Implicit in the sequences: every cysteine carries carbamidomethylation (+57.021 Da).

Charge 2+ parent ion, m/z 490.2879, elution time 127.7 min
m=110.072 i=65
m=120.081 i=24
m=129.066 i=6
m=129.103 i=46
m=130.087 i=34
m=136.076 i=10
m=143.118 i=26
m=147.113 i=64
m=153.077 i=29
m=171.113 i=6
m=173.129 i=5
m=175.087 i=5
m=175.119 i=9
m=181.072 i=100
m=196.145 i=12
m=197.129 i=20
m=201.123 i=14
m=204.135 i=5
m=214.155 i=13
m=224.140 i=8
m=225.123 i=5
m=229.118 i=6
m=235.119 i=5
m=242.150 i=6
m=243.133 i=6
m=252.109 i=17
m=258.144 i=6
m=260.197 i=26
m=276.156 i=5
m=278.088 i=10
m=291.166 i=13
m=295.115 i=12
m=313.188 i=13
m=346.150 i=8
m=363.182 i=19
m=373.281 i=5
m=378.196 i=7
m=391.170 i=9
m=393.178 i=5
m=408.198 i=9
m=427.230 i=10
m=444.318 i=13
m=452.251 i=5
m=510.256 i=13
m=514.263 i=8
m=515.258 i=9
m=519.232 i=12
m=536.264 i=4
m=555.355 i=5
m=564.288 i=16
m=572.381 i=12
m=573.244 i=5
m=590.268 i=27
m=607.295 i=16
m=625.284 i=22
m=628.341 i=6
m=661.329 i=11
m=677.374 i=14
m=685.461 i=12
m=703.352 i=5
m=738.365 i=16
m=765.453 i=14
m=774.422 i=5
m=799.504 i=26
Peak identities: 147.113 (y1), 260.197 (y2), 373.281 (y3), 444.318 (y4), 572.381 (y5), 685.461 (y6), 799.504 (y7), 181.072 (b1), 295.115 (b2), 408.198 (b3), 607.295 (b5), 129.103 (y1-H2O), 130.087 (y1-NH3), 555.355 (y5-NH3), 278.088 (b2-NH3), 391.170 (b3-NH3), 519.232 (b4-NH3), 590.268 (b5-NH3), 703.352 (b6-NH3), 153.077 (a1), 214.155 (internal IQ-CO), 242.150 (internal IQ), 313.188 (internal IQA), 427.230 (internal NIQA), 110.072 (imm. H)
Call: (carb)-HNIQALLK (prob. 0.99)
PTMs: carbamylation on the N-terminus
Monoisotopic mass: 978.5611 Da
Backbone bonds with an ion: 7 of 7
Organism: Homo sapiens
Observed mass: 978.561 Da

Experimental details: Sampled organism(s): Homo sapiens. Sample details: strain: HEK293T; material: cells; method: Q Exactive, data-dependent MS/MS. The proteins underwent trypsin digestion. The fragmentation method was HCD.